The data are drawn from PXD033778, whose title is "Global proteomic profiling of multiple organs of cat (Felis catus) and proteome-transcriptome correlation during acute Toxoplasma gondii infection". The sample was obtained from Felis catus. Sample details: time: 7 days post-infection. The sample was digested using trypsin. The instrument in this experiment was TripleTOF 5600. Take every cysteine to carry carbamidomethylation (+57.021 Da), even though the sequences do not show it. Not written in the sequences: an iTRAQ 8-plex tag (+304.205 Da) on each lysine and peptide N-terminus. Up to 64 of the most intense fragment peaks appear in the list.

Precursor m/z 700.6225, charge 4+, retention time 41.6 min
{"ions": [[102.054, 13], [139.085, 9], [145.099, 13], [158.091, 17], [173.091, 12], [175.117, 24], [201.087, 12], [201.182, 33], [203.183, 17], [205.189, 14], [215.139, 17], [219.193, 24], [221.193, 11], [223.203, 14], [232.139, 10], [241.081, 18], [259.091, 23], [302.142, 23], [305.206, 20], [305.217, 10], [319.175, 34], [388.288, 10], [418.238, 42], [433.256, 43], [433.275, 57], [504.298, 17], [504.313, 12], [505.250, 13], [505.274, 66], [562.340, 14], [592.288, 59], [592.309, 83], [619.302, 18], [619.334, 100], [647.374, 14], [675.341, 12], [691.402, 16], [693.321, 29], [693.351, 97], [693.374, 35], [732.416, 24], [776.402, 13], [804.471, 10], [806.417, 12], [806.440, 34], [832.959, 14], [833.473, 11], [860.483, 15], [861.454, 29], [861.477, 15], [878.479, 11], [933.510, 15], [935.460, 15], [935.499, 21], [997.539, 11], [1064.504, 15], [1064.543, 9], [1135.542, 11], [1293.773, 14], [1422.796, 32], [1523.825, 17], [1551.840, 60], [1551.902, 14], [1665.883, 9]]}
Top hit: QADLEKEELAEELTSSVSGR
Probability correct: 0.99
Elemental formula: C104[13C]14H199N31[15N]2O44 | Calculated mass: 2798.4759 Da | Explained intensity: 61% | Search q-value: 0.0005 | Protein match: Myosin heavy chain 11 (MYH11, A0ABI7XLU1) | Protein positions: 1712-1731 | Precursor neutral mass: 2798.461 Da
Explained peaks: 175.12 = y1 | 232.14 = y2 | 319.18 = y3 | 418.24 = y4 | 505.27 = y5 | 592.31 = y6 | 693.35 = y7 | 806.44 = y8 | 1064.50 = y10 | 1135.54 = y11 | 433.28 = b1 | 504.31 = b2 | 619.33 = b3 | 732.42 = b4 | 861.45 = b5 | 1293.77 = b6 | 647.37 = b6^2 | 1422.80 = b7 | 1551.84 = b8 | 832.96 = b9^2 | 997.54 = b12^2 | 158.09 = y1-NH3 | 302.14 = y3-NH3 | 675.34 = y7-H2O | 173.09 = AE-CO internal | 201.09 = AE internal | 215.14 = LT internal | 241.08 = EE-H2O internal | 259.09 = EE internal | 804.47 = LEKE internal | 102.05 = immonium E